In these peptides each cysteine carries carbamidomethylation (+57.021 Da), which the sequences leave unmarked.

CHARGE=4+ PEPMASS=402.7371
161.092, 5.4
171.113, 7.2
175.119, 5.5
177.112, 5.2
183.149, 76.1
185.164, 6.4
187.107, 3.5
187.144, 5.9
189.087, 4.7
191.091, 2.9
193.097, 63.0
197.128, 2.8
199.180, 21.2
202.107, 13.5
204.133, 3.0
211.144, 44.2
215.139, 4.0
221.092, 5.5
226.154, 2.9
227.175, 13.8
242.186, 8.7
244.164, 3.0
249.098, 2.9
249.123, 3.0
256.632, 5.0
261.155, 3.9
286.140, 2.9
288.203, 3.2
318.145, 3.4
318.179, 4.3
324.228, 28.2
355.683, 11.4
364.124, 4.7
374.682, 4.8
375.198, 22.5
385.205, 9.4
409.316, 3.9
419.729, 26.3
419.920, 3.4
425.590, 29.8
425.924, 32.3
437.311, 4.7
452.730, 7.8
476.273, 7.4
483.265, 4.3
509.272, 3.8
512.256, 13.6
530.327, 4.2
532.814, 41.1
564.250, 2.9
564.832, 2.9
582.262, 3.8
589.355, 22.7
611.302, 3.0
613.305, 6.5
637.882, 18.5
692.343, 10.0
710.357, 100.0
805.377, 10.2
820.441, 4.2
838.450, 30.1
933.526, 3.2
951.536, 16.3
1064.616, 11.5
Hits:
#1 IGYPILIKPTHGGGGK (99%)
PTMs: none | Theoretical neutral mass: 1606.9195 Da | Mass error: -0.1 ppm | Bonds covered: 13 of 15 | Precursor neutral mass: 1606.919 Da | Stretches of unproven order: I1-G2, G15-K16
Labelled peaks: 171.113 b2 | 183.149 internal PI-CO | 187.107 y2-NH3 | 193.097 internal GY-CO | 199.180 internal IL-CO | 204.133 y2 | 211.144 internal PI | 221.092 internal GY | 226.154 internal KP | 227.175 internal IL | 242.186 internal IK | 256.632 y6^2+ | 261.155 y3 | 318.145 internal GYP | 318.179 y4 | 324.228 internal PIL | 355.683 y8^2+ | 375.198 y5 | 419.729 y9^2+ | 425.590 y13^3+ | 425.924 y13^3+ isotope | 437.311 internal PILI | 476.273 y10^2+ | 512.256 y6 | 532.814 y11^2+ | 589.355 y12^2+ | 613.305 y7 | 637.882 y13^2+ | 692.343 y8-H2O | 710.357 y8 | 820.441 y9-H2O | 838.450 y9 | 933.526 y10-H2O | 951.536 y10 | 1064.616 y11

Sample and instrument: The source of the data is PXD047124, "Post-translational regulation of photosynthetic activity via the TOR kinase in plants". The material is from Nicotiana benthamiana. Conditions of this sample: material: leaf; treatment: biotin labelling; extract: streptavidin enrichment of biotinylated proteins. The protein sample was treated with trypsin for digestion. Setup: Q Exactive, HCD.